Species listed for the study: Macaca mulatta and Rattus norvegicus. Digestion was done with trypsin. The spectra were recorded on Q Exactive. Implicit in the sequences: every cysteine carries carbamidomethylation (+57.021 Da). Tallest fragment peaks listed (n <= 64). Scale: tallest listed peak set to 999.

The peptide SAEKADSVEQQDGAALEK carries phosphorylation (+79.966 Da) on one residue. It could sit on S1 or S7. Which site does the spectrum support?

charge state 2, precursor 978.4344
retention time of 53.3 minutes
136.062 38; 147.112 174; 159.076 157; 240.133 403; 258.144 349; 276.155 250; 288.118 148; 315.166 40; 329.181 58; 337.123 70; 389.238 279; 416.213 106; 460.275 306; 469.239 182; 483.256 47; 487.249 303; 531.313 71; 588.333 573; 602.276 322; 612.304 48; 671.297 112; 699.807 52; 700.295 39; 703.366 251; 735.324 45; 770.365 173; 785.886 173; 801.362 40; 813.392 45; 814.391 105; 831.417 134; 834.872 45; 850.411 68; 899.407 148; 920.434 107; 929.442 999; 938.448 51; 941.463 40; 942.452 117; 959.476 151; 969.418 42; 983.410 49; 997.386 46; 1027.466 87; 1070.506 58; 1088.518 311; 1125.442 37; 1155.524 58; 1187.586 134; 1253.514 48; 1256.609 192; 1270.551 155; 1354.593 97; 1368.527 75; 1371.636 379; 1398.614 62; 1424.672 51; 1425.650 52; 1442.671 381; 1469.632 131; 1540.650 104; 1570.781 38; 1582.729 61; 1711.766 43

The site that agrees with b2 at 159.076, b5 at 487.249 and b6 at 602.276 is S7 and not S1. Site assignment: S7 (SAEKADS(+79.97)VEQQDGAALEK).

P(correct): 0.99
Fragment annotation:
929.442,parent-H3PO4²⁺
588.333,y6
1442.671,y14-H3PO4
1371.636,y13-H3PO4
258.144,y2-H2O
602.276,b6
1088.518,y10
460.275,y4
487.249,b5
389.238,y3
703.366,y7
276.155,y2
1256.609,y12-H3PO4
469.239,b5-H2O
147.112,y1
770.365,b8-H3PO4
785.886,y15-H3PO4²⁺
159.076,b2
1270.551,b12-H3PO4
959.476,y9
288.118,b3
1187.586,y11
831.417,y8
942.452,y9-NH3
671.297,b7-H3PO4
416.213,b4
814.391,y8-NH3
1540.650,y14
1354.593,y12
1027.466,b10-H3PO4
1368.527,b12
531.313,y5
850.411,y16-H3PO4²⁺
1398.614,b14-H3PO4
1582.729,b16-H3PO4
329.181,int. AEK
1070.506,y10-H2O
1155.524,b11-H3PO4
699.807,b14-H3PO4²⁺
997.386,b9
834.872,y15²⁺
1711.766,b17-H3PO4
969.418,parent-H2O²⁺
941.463,y9-H2O
315.166,int. KAD
1125.442,b10